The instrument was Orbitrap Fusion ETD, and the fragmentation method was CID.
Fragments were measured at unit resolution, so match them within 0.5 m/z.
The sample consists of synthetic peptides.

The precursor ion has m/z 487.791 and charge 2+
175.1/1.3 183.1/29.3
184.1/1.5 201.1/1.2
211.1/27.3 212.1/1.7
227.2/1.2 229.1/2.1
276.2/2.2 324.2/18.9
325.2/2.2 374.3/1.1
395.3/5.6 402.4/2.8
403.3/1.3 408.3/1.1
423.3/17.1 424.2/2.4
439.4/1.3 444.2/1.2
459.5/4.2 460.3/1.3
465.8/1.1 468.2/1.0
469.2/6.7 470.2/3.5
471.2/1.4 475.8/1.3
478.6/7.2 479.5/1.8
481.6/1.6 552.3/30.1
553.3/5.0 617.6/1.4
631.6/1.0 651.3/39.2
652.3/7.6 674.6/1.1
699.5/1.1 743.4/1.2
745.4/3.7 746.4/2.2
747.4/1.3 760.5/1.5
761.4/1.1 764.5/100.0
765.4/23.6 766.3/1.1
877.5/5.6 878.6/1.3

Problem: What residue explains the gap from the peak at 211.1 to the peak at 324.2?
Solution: Gap: 113.1 | Match: leucine or isoleucine (L/I) | Residue mass: 113.1

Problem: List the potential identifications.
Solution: {"PILVEFTR": "very high, 99%"}

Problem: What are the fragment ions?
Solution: {"a2+": 183.1, "b2+": 211.1, "y2+": 276.2, "b3+": 324.2, "a4+": 395.3, "y3+ or b4+": 423.3, "y4+": 552.3, "y4+ iso1": 553.3, "y5+": 651.3, "y5+ iso1": 652.3, "y6+": 764.5, "y6+ iso1": 765.4, "y7+": 877.5, "y7+ iso1": 878.6}

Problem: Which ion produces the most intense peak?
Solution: m/z 764.5 is identified as y6+, representing the last 6 residues (LVEFTR), charge 1+.

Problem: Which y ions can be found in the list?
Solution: y2, y4, y5, y6 and y7.